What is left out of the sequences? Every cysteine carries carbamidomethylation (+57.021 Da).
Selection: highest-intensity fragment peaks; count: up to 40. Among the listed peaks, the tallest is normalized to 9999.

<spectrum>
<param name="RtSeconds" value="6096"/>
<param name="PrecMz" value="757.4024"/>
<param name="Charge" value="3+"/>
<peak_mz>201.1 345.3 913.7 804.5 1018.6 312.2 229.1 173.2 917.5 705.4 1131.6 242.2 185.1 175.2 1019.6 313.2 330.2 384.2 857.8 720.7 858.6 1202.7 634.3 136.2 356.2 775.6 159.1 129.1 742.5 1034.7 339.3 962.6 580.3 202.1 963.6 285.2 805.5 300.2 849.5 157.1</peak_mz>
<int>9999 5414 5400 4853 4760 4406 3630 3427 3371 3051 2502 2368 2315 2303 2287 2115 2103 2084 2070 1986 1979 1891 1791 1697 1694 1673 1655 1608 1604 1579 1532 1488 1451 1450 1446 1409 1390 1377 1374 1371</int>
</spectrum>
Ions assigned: 136.2 is immonium Y, 157.1 is y1-H2O, 173.2 is y3^2, 175.2 is y1, 201.1 is a2, 229.1 is b2, 312.2 is b3-H2O, 330.2 is b3, 345.3 is y3, 634.3 is y11^2, 804.5 is a7, 849.5 is y7 or b16^2, 857.8 is y16^2, 962.6 is y8
Leading candidate: DITVQFQGGGPHALYLLDGLR
Confidence in the match: 90%
Modifications: none
Formula: C103H160N28O30
Calculated monoisotopic mass: 2269.1855 Da
Share of listed intensity explained: 45%
Cleavages seen: 7 of 20
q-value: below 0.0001
From protein: Acyl-CoA:diacylglycerol acyltransferase (MSMEI_6404, I7FNG4)
Residues: 58-78
Order taken from the database: D1-I2, V4-Q5, F6-G10, P11-A13, L14-D18, G19-L20

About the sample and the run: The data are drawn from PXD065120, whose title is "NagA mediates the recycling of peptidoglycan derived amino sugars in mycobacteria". The sample analysed here came from Mycolicibacterium smegmatis. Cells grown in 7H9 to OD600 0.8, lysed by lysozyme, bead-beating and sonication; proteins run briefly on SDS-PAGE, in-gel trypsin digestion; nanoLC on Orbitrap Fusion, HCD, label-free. Sample details: material: whole cells; medium: Middlebrook 7H9; time: mid-exponential phase (OD600 0.8); genotype: wild type. The digesting enzyme was trypsin. Data were collected on Orbitrap Fusion. Fragment tolerance: 0.5 m/z.